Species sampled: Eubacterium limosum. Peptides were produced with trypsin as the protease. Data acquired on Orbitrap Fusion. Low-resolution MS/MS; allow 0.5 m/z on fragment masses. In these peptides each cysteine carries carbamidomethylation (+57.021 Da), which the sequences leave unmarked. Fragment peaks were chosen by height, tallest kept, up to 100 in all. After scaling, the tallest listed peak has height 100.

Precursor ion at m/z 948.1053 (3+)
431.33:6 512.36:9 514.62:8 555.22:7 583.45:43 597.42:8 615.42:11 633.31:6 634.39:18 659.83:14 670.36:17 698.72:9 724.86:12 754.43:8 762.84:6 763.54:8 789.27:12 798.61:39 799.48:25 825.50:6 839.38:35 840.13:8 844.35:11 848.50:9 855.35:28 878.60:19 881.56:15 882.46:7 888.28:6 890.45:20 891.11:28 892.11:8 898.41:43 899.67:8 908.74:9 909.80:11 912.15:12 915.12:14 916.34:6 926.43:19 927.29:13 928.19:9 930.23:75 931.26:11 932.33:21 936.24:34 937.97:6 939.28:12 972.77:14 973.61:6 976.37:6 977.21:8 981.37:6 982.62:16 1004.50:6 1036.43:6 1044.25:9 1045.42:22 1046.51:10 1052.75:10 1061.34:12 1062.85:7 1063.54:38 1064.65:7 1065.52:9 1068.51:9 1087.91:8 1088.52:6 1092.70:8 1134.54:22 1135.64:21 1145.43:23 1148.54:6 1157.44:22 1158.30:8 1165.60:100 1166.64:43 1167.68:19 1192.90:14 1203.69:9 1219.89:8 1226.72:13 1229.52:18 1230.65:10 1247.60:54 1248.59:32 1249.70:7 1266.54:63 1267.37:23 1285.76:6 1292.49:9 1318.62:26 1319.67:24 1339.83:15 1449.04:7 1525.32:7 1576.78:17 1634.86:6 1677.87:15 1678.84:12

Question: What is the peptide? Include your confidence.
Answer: ESGDFDADLIALAEETPGIVEDYMNK
Chance of being right: 99%
Runners-up: n/a

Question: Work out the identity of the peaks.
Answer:
555.22: y4
670.36: y5
898.41: y7
1068.51: y9
1165.60: y10
583.45: y10++
1266.54: y11
762.84: y13++
798.61: y14++
890.45: y16++
1061.34: y19++
1063.54: b10
1134.54: b11
1247.60: b12
1318.62: b13
659.83: b13++
1576.78: b15
1677.87: b16
839.38: b16++
1148.54: y10-NH3
937.97: y17-H2O++
633.31: b6-H2O
932.33: b9-H2O
1045.42: b10-H2O
1229.52: b12-H2O
1339.83: b25-H2O++
1046.51: b10-H2O iso1
1064.65: b10 iso1
1166.64: y10 iso1
1230.65: b12-H2O iso1
1248.59: b12 iso1
1267.37: y11 iso1
1319.67: b13 iso1
1678.84: b16 iso1

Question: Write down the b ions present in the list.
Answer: b10, b11, b12, b13, b15 and b16.

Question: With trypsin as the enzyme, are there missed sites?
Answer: There are none.

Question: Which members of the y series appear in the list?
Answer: y4, y5, y7, y9, y10, y11, y13, y14, y16 and y19.